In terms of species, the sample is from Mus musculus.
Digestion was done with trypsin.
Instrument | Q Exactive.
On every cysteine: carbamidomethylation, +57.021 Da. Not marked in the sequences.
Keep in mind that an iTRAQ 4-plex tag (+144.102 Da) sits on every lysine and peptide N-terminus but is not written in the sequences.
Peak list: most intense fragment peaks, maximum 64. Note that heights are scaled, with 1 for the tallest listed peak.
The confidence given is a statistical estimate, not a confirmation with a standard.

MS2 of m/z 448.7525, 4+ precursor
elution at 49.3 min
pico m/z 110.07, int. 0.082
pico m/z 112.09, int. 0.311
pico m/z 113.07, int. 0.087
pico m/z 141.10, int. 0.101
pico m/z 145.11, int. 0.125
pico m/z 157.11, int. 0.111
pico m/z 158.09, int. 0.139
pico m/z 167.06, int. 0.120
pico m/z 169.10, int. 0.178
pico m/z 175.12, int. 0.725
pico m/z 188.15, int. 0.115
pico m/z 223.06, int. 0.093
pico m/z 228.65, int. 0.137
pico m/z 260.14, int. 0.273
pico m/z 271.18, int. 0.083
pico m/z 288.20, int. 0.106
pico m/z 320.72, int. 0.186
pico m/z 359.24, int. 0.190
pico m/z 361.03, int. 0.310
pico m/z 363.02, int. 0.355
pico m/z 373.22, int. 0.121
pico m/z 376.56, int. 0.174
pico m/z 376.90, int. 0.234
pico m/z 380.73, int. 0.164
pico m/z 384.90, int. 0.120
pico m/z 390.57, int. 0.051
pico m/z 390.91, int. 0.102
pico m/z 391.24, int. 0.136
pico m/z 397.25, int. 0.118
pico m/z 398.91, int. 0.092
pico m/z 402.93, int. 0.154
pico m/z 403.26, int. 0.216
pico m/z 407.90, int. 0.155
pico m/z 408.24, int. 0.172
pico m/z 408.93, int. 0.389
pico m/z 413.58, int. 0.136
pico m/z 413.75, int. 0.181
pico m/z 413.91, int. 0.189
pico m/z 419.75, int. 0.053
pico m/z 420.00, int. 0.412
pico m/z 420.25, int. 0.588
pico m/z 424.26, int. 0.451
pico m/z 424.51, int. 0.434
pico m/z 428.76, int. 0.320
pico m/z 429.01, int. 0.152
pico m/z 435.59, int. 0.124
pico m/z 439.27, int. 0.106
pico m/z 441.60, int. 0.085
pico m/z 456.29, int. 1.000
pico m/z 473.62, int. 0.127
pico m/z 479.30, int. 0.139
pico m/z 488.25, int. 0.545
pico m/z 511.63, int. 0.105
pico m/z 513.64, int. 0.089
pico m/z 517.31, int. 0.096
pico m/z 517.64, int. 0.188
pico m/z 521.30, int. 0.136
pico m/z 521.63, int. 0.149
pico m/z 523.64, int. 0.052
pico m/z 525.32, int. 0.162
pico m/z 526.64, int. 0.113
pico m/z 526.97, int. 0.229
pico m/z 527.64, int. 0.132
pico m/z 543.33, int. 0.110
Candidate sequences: {"DLDKPRRS(ph)PALR": "near certain, 99%"}
Mods: phosphorylation on S8
Mass error: +2.7 ppm
Matched intensity: 45%
From protein: Pre-mRNA-splicing factor 38A (Prpf38a, Q4FK66)
Location: 219-230
Fragment matches: imm(R-NH3) = 112.09 | intact tag = 145.11 | y1-H2O = 157.11 | y1-NH3 = 158.09 | y1 = 175.12 | y4^2+ = 228.65 | b1 = 260.14 | y2-NH3 = 271.18 | y2 = 288.20 | y3 = 359.24 | b2 = 373.22 | b4^2+ = 380.73 | b7^3+ = 390.57 | b5-H2O^2+ = 420.25 | prec-H3PO4^4+ = 424.26 | prec-H3PO4^4+ iso1 = 424.51 | y4-NH3 = 439.27 | y4 = 456.29 | b3 = 488.25 | y5-H3PO4 = 525.32